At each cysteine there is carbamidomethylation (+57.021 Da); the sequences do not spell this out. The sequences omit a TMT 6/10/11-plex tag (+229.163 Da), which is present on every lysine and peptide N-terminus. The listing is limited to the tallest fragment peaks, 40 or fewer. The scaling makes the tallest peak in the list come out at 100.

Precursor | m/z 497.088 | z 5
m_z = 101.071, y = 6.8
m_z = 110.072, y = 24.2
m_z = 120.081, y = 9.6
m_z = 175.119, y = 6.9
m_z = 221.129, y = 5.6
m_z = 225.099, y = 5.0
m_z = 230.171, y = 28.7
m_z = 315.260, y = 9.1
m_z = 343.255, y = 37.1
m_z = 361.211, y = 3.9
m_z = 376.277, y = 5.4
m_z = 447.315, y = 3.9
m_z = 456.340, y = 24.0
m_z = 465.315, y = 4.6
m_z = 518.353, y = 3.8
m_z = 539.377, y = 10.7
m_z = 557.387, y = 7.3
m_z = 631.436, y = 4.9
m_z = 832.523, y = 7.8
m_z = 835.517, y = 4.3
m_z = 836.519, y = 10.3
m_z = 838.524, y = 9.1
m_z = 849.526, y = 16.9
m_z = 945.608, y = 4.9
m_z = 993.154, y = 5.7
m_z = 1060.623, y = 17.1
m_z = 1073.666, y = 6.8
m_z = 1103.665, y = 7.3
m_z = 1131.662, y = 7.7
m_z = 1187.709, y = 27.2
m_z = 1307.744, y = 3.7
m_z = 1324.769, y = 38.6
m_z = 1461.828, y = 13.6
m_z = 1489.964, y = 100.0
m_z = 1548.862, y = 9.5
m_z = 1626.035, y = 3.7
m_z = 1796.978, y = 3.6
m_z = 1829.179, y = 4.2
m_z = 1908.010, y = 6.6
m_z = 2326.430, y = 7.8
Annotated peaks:
175.119 y1 +R
832.523 y5
945.608 y6 +L
1073.666 y7 +Q
1187.709 y8 +N
1324.769 y9 +H
1461.828 y10 +H
1548.862 y11 +S
1796.978 y13 +TF
343.255 b1 +L
456.340 b2 +I
557.387 b3 +T
1307.744 y9-NH3
1908.010 y14-NH3
539.377 b3-H2O
315.260 a1
225.099 int SH
101.071 imm. Q
110.072 imm. H
120.081 imm. F
230.171 tag ion
First choice: LITQTFSHHNQLAQKTR 99%
Formula: C104[13C]8H183N31[15N]2O30
Calculated mass: 2480.4018 Da
Intensity explained: 56%
Backbone bonds with an ion: 12 of 16
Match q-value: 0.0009
Protein match: Nuclear migration protein nudC (NUDC, Q9Y266)
Precursor neutral mass: 2480.404 Da
Order taken from the database: T5-F6, A13-T16

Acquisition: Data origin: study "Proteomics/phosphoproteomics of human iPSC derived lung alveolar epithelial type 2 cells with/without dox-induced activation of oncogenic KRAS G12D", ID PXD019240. Taxon: Homo sapiens. Recorded for this sample: strain: iPSC line with NKX2-1 GFP and SFTPC tdTomato reporters; material: iPSC-derived alveolar epithelial type 2 cells; genotype: doxycycline-inducible KRAS G12D in AAVS1; extract: whole proteome; tmt mix: doxycycline vs vehicle. Proteolytic enzyme: trypsin. Spectra were acquired on Q Exactive HF-X. Note that fragments of known charge are reported as if singly charged.